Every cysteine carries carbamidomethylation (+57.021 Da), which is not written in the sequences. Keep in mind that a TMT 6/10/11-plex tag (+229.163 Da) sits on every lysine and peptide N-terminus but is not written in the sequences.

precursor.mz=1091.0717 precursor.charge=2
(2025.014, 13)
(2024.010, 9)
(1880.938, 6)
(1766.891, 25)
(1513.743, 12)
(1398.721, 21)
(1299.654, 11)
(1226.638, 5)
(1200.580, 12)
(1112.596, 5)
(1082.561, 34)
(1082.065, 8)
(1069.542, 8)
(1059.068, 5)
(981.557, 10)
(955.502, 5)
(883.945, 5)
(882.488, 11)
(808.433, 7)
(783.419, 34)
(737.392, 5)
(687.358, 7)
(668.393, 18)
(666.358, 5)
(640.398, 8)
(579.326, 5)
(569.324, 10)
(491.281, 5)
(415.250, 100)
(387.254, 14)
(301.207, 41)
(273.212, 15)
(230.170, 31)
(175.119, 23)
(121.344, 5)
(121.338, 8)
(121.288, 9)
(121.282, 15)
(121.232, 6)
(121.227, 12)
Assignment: ANPGVDVVMNFAASGALYR
Probability: 0.99
PTMs: only the fixed ones | Formula: C94[13C]4H154N25[15N]O28S | Intensity explained: 84% | Bonds covered: 14 of 18 | Protein's organism: Oceanidesulfovibrio marinus | Neutral mass: 2180.129 Da | Residues whose order the peaks leave open: P3-G4, G15-Y18
Assignments: 415.250 = b2 | 301.207 = b1 | 1082.561 = prec-17^2+ | 783.419 = b6 | 230.170 = tag ion | 1766.891 = y17 | 175.119 = y1 | 1398.721 = y13 | 668.393 = b5 | 273.212 = a1 | 387.254 = a2 | 1513.743 = y14 | 1200.580 = y11 | 1299.654 = y12 | 882.488 = b7 | 569.324 = b4 | 981.557 = b8 | 1069.542 = y10 | 640.398 = a5 | 1082.065 = prec-18^2+ | 808.433 = y8 | 1880.938 = y18 | 737.392 = y7 | 666.358 = y6 | 955.502 = y9 | 579.326 = y5 | 1226.638 = b10 | 1112.596 = b9 | 883.945 = y17^2+

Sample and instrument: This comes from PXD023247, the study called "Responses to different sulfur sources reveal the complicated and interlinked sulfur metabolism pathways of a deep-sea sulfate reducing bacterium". The sample was taken from Oceanidesulfovibrio marinus. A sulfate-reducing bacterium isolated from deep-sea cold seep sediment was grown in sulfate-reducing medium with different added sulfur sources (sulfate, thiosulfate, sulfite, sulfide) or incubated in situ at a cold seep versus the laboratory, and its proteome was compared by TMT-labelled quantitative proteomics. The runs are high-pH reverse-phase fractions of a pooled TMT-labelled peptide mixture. Sample conditions: run type: fraction series; strain: CS1; material: cells. Digestion: trypsin. The fragmentation method was HCD, and the measurements were made on Q Exactive Plus.